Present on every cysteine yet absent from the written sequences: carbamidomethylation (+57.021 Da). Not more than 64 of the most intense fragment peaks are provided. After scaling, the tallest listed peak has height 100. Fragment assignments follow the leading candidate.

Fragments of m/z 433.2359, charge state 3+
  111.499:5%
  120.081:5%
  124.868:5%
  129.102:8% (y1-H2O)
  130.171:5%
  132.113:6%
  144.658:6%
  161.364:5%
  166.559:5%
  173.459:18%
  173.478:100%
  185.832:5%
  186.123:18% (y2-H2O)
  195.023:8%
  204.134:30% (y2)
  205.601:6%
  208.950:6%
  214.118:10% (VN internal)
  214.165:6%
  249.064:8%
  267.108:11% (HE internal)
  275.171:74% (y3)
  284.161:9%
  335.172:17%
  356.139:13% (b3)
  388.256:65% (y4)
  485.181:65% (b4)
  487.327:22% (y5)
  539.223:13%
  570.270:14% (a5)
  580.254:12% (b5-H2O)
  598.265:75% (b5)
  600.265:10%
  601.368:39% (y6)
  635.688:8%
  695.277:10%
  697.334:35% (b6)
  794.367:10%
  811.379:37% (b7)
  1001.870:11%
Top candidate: SMHELVNVLAGK
P(correct): 0.99
Not ruled out: none in contention
PTMs: none; Bond coverage: 8 of 11; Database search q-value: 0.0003; Source protein: ATP-dependent 6-phosphofructokinase (pfk1, B6JW37); Observed mass: 1296.686 Da; Residues the ladder does not order: S1-H3, G11-K12

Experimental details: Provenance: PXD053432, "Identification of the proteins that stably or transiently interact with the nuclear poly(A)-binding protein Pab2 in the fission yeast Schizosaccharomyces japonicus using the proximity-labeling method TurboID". The origin of the sample is Schizosaccharomyces japonicus. Sample conditions: material: vegetative cells; genotype: Pab2-TurboID fusion; treatment: bait: Pab2-TurboID proximity labeling; extract: streptavidin enrichment of biotinylated proteins. Enzyme used for proteolysis: trypsin. Run on Orbitrap Fusion, fragmented with HCD.